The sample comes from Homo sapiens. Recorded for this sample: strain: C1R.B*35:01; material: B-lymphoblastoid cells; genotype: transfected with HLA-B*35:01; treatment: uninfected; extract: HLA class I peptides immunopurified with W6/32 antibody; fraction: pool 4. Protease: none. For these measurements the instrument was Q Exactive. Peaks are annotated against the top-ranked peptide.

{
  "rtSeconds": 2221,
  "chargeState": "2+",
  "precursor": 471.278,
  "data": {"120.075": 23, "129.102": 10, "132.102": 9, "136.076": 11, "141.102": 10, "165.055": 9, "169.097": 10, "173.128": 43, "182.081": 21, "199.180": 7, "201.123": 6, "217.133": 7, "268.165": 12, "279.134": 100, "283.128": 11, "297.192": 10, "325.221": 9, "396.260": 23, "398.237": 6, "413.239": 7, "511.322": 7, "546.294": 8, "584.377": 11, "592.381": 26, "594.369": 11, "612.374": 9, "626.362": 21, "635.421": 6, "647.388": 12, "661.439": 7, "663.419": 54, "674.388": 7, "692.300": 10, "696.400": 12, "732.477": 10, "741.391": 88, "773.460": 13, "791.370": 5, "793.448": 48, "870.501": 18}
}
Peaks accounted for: y1 at 182.081, y2 at 279.134, y5 at 546.294, y6 at 674.388, y7 at 773.460, y8 at 870.501, b2 at 169.097, b3 at 268.165, b4 at 396.260, b7 at 663.419, a2 at 141.102, a7 at 635.421, int. PVK at 325.221, int. PVKPGI at 592.381, imm Y at 136.076
Putative IDs:
1. APVKPGIPY (high)
Mods: none; Calculated mass: 940.5382 Da; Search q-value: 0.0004; From protein: NAD(P) transhydrogenase, mitochondrial (NNT, Q13423); Location: 46-54; Organism: Homo sapiens; Residues whose order the peaks leave open: P5-I7